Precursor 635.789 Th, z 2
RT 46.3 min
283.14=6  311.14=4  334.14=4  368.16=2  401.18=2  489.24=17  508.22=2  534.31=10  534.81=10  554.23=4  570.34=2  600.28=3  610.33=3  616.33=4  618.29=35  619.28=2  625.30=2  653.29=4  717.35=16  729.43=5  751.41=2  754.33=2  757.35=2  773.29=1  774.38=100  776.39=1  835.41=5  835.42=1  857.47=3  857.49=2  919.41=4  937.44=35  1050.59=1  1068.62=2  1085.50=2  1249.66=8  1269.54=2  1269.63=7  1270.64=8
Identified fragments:
- y4, 489.24
- y5 +E, 618.29
- y6 +V, 717.35
- y7 +G, 774.38
- y8 +Y, 937.44
- b3 +ADF, 334.14
- b5 +YG, 554.23
- b6 +V, 653.29
- y3-NH3, 401.18
- y7-NH3, 757.35
- y8-H2O, 919.41
- a6, 625.30
- int(FY-CO), 283.14
- int(FY), 311.14
- int(FYG), 368.16
Assignment: ADFYGVEAQDR
Probability: 99%
Modifications: none
Theoretical neutral mass: 1269.5626 Da
Intensity explained: 73%
Bond coverage: 5 of 10
Neutral mass: 1269.563 Da

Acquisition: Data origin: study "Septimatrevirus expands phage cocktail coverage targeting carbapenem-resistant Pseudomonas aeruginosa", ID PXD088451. The digesting enzyme was trypsin. MS/MS acquired on timsTOF HT.